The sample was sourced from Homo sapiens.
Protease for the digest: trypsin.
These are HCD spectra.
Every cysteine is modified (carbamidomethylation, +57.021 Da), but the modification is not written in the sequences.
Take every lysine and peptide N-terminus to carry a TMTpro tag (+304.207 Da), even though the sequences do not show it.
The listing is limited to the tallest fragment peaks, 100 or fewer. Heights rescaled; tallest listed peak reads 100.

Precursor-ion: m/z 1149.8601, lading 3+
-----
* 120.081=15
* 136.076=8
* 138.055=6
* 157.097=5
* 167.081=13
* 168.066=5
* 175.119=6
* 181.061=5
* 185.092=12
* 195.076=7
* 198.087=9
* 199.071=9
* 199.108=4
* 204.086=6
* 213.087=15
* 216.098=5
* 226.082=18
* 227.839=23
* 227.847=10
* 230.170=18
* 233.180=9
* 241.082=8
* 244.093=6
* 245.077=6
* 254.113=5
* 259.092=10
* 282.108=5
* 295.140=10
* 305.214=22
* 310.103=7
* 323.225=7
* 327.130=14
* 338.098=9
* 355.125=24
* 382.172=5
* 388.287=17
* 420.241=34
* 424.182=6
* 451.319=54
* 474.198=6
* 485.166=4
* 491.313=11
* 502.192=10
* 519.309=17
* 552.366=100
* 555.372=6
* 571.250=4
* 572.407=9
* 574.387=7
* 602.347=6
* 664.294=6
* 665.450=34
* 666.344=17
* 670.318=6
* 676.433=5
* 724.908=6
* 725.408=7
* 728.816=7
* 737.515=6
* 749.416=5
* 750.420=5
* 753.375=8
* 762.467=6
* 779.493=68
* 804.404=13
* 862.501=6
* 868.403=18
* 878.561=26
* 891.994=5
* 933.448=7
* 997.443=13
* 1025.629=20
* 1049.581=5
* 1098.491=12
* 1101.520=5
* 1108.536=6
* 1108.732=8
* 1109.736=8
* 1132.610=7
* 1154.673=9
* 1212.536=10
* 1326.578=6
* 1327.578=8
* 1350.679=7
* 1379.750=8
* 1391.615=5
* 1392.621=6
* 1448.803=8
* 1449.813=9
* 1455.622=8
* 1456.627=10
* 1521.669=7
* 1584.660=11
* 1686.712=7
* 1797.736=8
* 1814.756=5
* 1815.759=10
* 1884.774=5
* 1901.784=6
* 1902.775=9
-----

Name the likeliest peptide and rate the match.
DVM[+15.9949]SDETNNEETESPS[+79.9663]QEFVNITK
ID confidence: very likely
Alternatives: DVM[+15.9949]SDETNNEETES[+79.9663]PSQEFVNITK [long shot]
The fragments leave the site open.

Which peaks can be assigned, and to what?
451.319 y1 +K
552.366 y2 +T
665.450 y3 +I
779.493 y4 +N
878.561 y5 +V
1025.629 y6 +F
1154.673 y7 +E
1391.615 y21^2+
420.241 b1 +D
519.309 b2 +V
666.344 b3 +M[+15.9949]
753.375 b4 +S
868.403 b5 +D
997.443 b6 +E
1098.491 b7 +T
1212.536 b8 +N
1326.578 b9 +N
1455.622 b10 +E
1584.660 b11 +E
1814.756 b13 +TE
1901.784 b14 +S
762.467 y4-17
1448.803 y10-98
724.908 y10-98^2+
1456.627 y22-17^2+
602.347 b3-64
804.404 b5-64
933.448 b6-64
1797.736 b13-17
491.313 a2
157.097 internal SP-28
167.081 internal SP-18
185.092 internal SP
198.087 internal TN-18
216.098 internal TN
226.082 internal NE-18
241.082 internal EE-18
244.093 internal NE
245.077 internal DE
259.092 internal EE
120.081 immonium F
305.214 intact tag
725.408 y10-98^2+ iso1
1327.578 b9 iso1
1449.813 y10-98 iso1
1815.759 b13 iso1
1902.775 b14 iso1

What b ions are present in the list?
b1, b2, b3, b4, b5, b6, b7, b8, b9, b10, b11, b13 and b14.

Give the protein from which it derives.
Microtubule-associated protein 1B (MAP1B, P46821), residues 1141 to 1164.

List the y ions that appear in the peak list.
y1, y2, y3, y4, y5, y6, y7 and y21.

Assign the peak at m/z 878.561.
m/z 878.561 is labelled y5, which refers to the last 5 residues (VNITK), charge 1+.